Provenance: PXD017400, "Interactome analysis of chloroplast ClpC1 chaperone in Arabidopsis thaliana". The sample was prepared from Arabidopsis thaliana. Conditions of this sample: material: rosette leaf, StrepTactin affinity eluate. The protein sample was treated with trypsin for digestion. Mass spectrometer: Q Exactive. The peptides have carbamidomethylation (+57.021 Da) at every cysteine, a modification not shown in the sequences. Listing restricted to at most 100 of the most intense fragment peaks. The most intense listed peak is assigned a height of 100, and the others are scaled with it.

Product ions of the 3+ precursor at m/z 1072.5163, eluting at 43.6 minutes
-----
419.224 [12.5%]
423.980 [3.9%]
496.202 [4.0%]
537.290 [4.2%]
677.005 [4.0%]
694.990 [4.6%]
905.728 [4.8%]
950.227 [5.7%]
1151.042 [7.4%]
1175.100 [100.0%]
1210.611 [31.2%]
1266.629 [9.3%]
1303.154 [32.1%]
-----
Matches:
- YDGSSTGQAPGEDSEVILYPQAIFRDPFR - weak
Peak annotations: y6^2 at 419.22 | y20^2 at 1175.10 | y21^2 at 1210.61 | y23^2 at 1303.15